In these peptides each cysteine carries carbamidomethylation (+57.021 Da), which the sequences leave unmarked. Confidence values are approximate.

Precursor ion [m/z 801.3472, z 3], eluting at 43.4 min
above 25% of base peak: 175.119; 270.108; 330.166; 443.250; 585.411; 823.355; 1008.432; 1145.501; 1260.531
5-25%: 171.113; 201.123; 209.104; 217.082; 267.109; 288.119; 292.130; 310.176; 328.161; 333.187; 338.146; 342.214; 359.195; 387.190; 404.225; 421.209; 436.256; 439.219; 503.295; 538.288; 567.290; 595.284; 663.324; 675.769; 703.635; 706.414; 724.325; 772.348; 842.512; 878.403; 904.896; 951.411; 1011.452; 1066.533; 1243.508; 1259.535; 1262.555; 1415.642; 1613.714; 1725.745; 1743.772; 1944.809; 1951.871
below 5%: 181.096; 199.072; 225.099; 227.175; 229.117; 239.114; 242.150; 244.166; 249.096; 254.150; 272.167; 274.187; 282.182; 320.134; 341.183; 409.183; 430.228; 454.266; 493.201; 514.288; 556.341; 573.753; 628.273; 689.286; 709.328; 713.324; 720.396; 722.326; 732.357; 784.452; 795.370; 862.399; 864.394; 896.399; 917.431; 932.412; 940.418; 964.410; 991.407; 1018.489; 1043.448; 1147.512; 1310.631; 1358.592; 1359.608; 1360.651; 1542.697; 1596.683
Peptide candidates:
* ASEVAHEATM[Oxidation]VN[Deamidated]HGQCCVAGTR: more likely than not
* ASEVAHEATM[Oxidation]VNHGQCCVAGTR via the M+1 peak: less likely
Either deamidation, or the instrument picked a heavier isotope.
Measured neutral mass: 2401.020 Da
Peak assignments for the first candidate: 171.113 = int VA, 175.119 = y1, 199.072 = int SE-H2O, 201.123 = int EV-CO, 209.104 = int AH, 217.082 = int SE, 229.117 = int EV, 239.114 = int HE-CO, 249.096 = int HE-H2O, 267.109 = int HE, 270.108 = b3-H2O, 288.119 = b3, 320.134 = int AHE-H2O, 333.187 = y3, 338.146 = int AHE, 359.195 = a4, 387.190 = b4, 404.225 = y4, 409.183 = int AHEA, 503.295 = y5, 567.290 = a6, 595.284 = b6, 663.324 = y6, 689.286 = b13-NH3 2+, 724.325 = b7, 795.370 = b8, 823.355 = y7, 878.403 = b9-H2O, 896.399 = b9, 951.411 = y8, 964.410 = y17-NH3 2+, 991.407 = y9-NH3, 1008.432 = y9, 1043.448 = b10, 1145.501 = y10, 1243.508 = y11-NH3, 1260.531 = y11, 1359.608 = y12, 1944.809 = y17

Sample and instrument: The sample was sourced from Schistosoma mansoni. Experimental condition: material: male posterior third (back end); time: adult, 45 days after mouse infection; sex: male. Proteolysis: trypsin.